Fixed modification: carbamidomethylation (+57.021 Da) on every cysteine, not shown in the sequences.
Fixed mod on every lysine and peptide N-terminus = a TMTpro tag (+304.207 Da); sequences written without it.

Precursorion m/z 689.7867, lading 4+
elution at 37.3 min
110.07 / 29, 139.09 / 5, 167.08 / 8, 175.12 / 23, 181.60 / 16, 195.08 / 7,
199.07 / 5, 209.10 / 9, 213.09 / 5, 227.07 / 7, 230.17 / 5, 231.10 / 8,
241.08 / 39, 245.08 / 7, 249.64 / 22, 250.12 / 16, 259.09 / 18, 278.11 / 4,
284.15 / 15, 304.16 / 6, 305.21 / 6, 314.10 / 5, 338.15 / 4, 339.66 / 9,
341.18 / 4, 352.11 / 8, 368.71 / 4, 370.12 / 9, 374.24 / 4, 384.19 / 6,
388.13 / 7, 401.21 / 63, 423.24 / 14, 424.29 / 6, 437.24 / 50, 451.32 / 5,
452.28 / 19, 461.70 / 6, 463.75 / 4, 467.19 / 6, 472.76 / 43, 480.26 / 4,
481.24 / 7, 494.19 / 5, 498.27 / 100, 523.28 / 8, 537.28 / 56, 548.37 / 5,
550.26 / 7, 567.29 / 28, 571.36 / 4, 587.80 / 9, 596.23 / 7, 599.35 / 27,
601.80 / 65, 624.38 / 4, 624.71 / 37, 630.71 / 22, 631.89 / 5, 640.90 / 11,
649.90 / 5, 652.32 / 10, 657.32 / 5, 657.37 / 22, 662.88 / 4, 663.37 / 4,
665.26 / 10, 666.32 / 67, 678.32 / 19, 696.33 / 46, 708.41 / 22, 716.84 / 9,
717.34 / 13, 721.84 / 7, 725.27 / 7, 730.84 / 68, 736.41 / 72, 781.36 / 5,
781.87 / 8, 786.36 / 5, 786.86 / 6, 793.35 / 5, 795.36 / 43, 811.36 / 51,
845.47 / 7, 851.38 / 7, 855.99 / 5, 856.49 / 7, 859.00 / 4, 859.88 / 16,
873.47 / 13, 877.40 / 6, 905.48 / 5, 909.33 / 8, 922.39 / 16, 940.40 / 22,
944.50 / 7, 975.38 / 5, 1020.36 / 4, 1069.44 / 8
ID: FFHHAEEEEEEEDES[Phospho]PPER
Est. probability: 99%
Elemental formula: C109[13C]7H164N27[15N]2O47P
Calculated mass: 2755.1248 Da
Mass error: -2.6 ppm
Share of listed intensity explained: 74%
Bonds covered: 17 of 18
Protein match: Inositol hexakisphosphate and diphosphoinositol-pentakisphosphate kinase 2 (Ppip5k2, Q6ZQB6)
Residues: 30-48
Species: Mus musculus
Order not shown by the fragments: D13-E14
Annotated peaks:
110.07  immonium H
175.12  y1
209.10  HA internal
227.07  ED-H2O internal
231.10  EE-CO internal
241.08  EE-H2O internal
245.08  ED internal
249.64  y4^2
259.09  EE internal
284.15  y5-H3PO4^2
304.16  y2
305.21  intact tag
338.15  HAE internal
368.71  b3^2
370.12  EEE-H2O internal
384.19  y3-NH3
388.13  EEE internal
401.21  y3
424.29  a1
437.24  b4^2
452.28  b1
463.75  b5-H2O^2
467.19  HAEE internal
472.76  b5^2
480.26  y4-H2O
481.24  y4-NH3
498.27  y4
537.28  b6^2
567.29  y5-H3PO4
571.36  a2
599.35  b2
601.80  b7^2
657.32  b8-H2O^2
665.26  y5
666.32  b8^2
696.33  y6-H3PO4
708.41  a3
721.84  b9-H2O^2
730.84  b9^2
736.41  b3
786.36  b10-H2O^2
786.86  b10-H2O^2 M+1
795.36  b10^2
811.36  y7-H3PO4
845.47  a4
859.88  b11^2
873.47  b4
909.33  y7
940.40  y8-H3PO4
944.50  b5
1020.36  y8-H2O
1069.44  y9-H3PO4

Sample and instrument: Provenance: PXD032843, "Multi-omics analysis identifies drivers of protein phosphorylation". In terms of species, the sample is from Mus musculus. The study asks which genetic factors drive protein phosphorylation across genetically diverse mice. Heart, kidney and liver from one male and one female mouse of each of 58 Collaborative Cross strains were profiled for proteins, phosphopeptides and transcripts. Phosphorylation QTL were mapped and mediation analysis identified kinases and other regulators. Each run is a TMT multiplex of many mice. Experimental condition: strain: Collaborative Cross strains (mixed in multiplex); material: heart; treatment: fasted 6 hours; extract: Fe-NTA phosphopeptide enrichment; multiplexed samples: male and female mice of 58 Collaborative Cross strains plus pooled reference. Enzymatic digestion was performed using trypsin. Tandem mass spectra were obtained by HCD.